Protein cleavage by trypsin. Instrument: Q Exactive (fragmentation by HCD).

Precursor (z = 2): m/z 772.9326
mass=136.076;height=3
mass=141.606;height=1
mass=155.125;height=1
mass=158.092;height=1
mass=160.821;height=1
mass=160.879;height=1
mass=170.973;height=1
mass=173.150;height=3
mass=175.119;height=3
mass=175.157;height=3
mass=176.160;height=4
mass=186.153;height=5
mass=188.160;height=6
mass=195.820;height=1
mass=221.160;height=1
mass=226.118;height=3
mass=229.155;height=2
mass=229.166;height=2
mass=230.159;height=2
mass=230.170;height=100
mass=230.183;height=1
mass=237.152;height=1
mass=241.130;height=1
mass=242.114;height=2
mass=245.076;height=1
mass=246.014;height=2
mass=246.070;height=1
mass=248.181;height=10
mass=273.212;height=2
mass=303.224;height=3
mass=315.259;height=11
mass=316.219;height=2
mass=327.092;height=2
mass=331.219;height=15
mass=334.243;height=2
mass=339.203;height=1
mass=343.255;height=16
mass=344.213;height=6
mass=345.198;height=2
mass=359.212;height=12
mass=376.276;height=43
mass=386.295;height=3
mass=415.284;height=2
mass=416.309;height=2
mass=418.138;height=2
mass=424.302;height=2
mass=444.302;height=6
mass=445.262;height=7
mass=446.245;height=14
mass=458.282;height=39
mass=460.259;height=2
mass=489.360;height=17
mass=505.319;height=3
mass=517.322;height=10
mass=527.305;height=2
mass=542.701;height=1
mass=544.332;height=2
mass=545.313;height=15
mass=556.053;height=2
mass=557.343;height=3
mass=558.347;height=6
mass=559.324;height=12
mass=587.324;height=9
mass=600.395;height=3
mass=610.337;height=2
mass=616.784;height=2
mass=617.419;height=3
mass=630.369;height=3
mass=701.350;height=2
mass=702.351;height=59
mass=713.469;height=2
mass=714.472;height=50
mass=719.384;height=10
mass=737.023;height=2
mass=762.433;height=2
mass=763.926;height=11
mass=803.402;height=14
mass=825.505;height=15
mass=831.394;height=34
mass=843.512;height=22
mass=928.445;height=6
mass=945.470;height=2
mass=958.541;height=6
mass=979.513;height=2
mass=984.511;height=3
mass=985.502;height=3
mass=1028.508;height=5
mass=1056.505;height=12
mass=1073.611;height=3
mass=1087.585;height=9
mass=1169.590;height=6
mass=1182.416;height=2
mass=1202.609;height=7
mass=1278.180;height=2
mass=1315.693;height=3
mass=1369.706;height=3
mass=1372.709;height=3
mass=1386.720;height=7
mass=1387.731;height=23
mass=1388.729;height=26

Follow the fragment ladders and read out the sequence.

The precursor appears at m/z 772.9326 with charge 2+; its neutral mass is 1543.851 Da.

y series, C-terminal end first, starting from the mass of water plus a proton (19.018):
y1 376.276: +357.258 = K(+229.16)
y2 489.360: +113.084 = L/I
y3 617.419: +128.059 = Q
y4 714.472: +97.053 = P
y5 843.512: +129.040 = E
y6 958.541: +115.029 = D
y7 1087.585: +129.044 = E
y8 1202.609: +115.024 = D
Going from the last y ion to the whole peptide (MH+): 342.25 = L/I with the terminal +229.16

b series | from N-terminus | start H+ (1.007):
b1 343.255: +342.248 = L/I with the terminal +229.16
b2 458.282: +115.027 = D
b3 587.324: +129.042 = E
b4 702.351: +115.027 = D
b5 831.394: +129.043 = E
b6 928.445: +97.051 = P
b7 1056.505: +128.060 = Q
b8 1169.590: +113.085 = L/I
MH+ - H2O - last b ion: 357.26 = K(+229.16)

Record: peptide [TMT6plex]-LDEDEPQLK[TMT6plex], matched; mass 1543.850 Da, calculated. The ladders do not distinguish L from I.

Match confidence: almost certain
Ion assignments:
| m/z | ion |
|---|---|
| 230.170 | whole tag |
| 702.351 | b4 |
| 714.472 | y4 |
| 376.276 | y1 |
| 458.282 | b2 |
| 831.394 | b5 |
| 843.512 | y5 |
| 489.360 | y2 |
| 343.255 | b1 |
| 825.505 | y5-H2O |
| 803.402 | a5 |
| 1056.505 | b7 |
| 559.324 | a3 |
| 315.259 | a1 |
| 763.926 | precursor-H2O^2 |
| 1087.585 | y7 |
| 587.324 | b3 |
| 1202.609 | y8 |
| 958.541 | y6 |
| 1169.590 | b8 |
| 928.445 | b6 |
| 1028.508 | a7 |
| 617.419 | y3 |
| 226.118 | int PQ |
| 600.395 | y3-NH3 |
| 339.203 | int PQL |
| 245.076 | int DE |